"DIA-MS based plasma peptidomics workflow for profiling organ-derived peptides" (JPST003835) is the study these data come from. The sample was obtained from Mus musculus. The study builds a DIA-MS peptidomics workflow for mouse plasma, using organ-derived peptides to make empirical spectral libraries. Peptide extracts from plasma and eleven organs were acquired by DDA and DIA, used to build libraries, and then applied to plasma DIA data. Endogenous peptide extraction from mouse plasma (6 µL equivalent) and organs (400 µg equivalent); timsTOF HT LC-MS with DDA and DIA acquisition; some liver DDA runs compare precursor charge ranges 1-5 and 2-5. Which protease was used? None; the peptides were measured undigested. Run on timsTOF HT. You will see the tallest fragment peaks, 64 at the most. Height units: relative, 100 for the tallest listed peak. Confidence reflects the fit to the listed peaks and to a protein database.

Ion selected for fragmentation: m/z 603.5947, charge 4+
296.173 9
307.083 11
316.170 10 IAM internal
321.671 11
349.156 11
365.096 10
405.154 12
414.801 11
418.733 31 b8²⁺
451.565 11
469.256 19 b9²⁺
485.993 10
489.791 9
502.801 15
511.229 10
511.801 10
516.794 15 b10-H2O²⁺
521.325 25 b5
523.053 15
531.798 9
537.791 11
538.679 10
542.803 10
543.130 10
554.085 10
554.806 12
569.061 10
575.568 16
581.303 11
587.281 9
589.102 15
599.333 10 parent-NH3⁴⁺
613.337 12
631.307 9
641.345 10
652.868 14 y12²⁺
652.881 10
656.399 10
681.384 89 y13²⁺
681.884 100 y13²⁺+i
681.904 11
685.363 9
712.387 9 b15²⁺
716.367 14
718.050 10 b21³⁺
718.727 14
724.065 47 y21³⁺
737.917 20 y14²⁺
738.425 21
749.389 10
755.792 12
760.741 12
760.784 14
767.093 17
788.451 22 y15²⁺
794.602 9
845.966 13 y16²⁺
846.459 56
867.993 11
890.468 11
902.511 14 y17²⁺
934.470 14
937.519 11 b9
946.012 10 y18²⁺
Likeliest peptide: LKAAHSIDTLGSASARKEIAMIK
ID confidence: probable, 90%
Mods: none | Formula: C104H183N31O32S | Theoretical neutral mass: 2410.3366 Da | Mass error: +5.4 ppm | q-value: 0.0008 | Taxon: Mus musculus | Measured neutral mass: 2410.350 Da | Order not shown by the fragments: L1-K2, A3-H5, S12-A15, R16-M21, I22-K23